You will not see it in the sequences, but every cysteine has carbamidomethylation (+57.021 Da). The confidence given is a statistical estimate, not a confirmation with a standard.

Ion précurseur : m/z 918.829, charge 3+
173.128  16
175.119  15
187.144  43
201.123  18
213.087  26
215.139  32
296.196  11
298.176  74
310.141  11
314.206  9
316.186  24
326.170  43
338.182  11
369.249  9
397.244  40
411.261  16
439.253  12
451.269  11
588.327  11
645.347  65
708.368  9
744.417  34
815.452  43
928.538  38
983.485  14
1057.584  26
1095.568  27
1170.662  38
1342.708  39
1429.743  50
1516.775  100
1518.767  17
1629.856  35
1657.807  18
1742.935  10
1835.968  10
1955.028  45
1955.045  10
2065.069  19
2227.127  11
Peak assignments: 175.119: y1 +R | 338.182: y2 +Y | 451.269: y3 +L | 588.327: y4 +H | 645.347: y5 +G | 744.417: y6 +V | 815.452: y7 +A | 928.538: y8 +L | 1057.584: y9 +E | 1170.662: y10 +L | 1342.708: y12 +GD | 1429.743: y13 +S | 1516.775: y14 +S | 1629.856: y15 +L | 1742.935: y16 +L | 1955.028: y18 +PD | 2227.127: y21 +GSQ | 215.139: b2 +TL | 316.186: b3 +T | 2065.069: y19-H2O | 298.176: b3-H2O | 397.244: b4-H2O | 187.144: a2 | 173.128: int TV-CO | 201.123: int TV | 213.087: int PD | 296.196: int LTV-H2O | 314.206: int LTV | 326.170: int PDL | 439.253: int PDLL
Interpretation: TLTVLGSQPDLLSSGDLELAVGHLYR
Confidence: 99%
Lower-ranked matches: none in contention
Elemental formula: C122H200N32O40; Intensity explained: 87%; Backbone bonds with an ion: 19 of 25; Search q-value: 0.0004; Order not fixed by the main ion series: T1-L2, V4-L5, G6-Q8, P9-D10, G15-D16

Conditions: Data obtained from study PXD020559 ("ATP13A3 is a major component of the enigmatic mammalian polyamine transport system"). Organism: Cricetulus griseus. The sample: strain: CHO cells; material: cells; extract: membrane fraction. Digest: trypsin. The mass spectrometer used for acquisition was Q Exactive HF. Multiply charged fragments may be listed at their singly charged m/z, since the data were charge-deconvoluted.